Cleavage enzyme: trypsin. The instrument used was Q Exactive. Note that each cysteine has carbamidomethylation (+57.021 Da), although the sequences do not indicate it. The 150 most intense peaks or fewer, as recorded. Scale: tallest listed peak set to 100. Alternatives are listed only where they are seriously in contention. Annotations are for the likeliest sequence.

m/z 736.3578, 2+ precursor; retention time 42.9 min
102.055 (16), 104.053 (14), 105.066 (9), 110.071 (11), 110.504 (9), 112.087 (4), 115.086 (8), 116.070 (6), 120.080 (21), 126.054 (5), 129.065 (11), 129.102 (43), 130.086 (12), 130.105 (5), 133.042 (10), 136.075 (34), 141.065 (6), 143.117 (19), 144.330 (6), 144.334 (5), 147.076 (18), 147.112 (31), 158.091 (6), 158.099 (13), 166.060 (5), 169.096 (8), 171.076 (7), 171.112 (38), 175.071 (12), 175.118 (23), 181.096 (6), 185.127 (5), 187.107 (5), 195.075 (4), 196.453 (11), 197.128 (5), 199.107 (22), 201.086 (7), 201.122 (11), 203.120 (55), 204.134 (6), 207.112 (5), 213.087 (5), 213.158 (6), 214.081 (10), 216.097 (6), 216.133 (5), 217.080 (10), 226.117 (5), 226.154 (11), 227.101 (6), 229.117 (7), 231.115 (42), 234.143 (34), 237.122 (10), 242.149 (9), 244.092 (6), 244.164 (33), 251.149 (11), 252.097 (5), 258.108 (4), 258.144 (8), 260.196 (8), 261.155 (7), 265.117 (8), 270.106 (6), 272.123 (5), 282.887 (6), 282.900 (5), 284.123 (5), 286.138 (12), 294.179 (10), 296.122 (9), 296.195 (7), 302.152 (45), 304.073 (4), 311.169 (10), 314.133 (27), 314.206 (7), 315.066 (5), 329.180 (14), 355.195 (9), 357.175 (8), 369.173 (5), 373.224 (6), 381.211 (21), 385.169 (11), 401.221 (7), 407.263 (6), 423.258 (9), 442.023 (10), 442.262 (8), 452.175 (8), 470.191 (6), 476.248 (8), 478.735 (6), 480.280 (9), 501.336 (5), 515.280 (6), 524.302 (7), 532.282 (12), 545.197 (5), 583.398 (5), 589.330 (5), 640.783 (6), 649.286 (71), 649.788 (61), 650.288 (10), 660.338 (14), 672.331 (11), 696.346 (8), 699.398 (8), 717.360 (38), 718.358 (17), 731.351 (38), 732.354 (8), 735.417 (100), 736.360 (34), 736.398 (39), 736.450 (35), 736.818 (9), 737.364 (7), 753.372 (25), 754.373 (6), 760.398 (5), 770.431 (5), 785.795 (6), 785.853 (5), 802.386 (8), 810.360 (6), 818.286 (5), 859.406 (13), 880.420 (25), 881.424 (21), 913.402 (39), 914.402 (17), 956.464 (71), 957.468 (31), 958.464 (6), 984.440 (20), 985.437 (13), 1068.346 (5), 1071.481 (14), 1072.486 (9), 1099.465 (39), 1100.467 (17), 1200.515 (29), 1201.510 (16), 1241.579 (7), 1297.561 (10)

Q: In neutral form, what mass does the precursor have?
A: M = (m/z − 1.00728) × 2 = 1470.701 Da.

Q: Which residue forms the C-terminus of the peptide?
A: K = lysine.

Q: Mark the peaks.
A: 147.112: y1; 731.351: y6; 802.386: y7; 859.406: y8; 956.464: y9; 478.735: y9^2; 1071.481: y10; 1241.579: y12; 231.115: b2; 302.152: b3; 401.221: b4; 129.102: y1-H2O; 130.086: y1-NH3; 258.144: y2-H2O; 203.120: a2; 373.224: a4; 226.117: int. PGA; 270.106: int. DPG; 286.138: int. AVD; 369.173: int. VDPG; 102.055: immonium E; 104.053: immonium M; 130.105: y1-H2O+i; 732.354: y6+i; 957.468: y9+i; 958.464: y9+2i; 1072.486: y10+i

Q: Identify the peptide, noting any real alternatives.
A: MVAVDPGAPTEQEK
Est. probability: 0.99
Close rivals: n/a

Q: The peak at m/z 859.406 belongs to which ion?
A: The annotation at m/z 859.406 is y8, which stands for the last 8 residues (GAPTEQEK), charge 1+.

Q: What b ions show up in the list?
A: b2, b3 and b4.

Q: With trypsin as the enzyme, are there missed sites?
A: Count: 0.